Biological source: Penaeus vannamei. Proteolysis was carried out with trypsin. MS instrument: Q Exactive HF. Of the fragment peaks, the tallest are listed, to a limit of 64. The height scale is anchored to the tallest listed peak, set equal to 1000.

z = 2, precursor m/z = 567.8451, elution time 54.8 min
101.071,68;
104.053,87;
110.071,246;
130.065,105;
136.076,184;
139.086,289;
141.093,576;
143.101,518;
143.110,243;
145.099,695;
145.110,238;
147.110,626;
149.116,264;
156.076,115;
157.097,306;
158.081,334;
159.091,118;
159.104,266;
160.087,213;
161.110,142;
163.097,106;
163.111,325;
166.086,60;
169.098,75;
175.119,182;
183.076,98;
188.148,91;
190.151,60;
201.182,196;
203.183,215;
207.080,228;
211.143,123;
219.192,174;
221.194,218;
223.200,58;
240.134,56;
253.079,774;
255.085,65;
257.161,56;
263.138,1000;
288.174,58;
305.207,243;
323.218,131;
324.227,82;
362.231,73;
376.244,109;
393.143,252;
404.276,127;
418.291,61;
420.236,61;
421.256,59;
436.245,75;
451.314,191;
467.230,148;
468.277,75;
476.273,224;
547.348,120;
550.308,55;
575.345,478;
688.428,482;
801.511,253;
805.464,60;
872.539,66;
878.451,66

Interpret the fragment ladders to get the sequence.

The precursor sits at m/z 567.8451 with charge 2+, so the neutral mass is 1133.676 Da.

From a start of one proton (1.007), the b ions read from the N-terminal end:
b1 362.231: +361.224 = G with the terminal +304.21
b2 476.273: +114.042 = N
b3 575.345: +99.072 = V
b4 688.428: +113.083 = L/I
b5 801.511: +113.083 = L/I
Difference between MH+ less water and the last b ion: 315.16 = a gap (residues unknown)

So far the sequence reads [+304.2054]-GNVLL[315.16 Da], with masses in place of the unread parts. L = Leu or Ile.

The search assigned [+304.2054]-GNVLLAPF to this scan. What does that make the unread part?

315.16: APF, 315.158 by calculation
Total: 1133.675 Da calculated, 1133.676 Da from the precursor.

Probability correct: 99%
Explained peaks:
166.09,y_1
263.14,y_2
362.23,b_1
476.27,b_2
547.35,a_3
575.35,b_3
688.43,b_4
801.51,b_5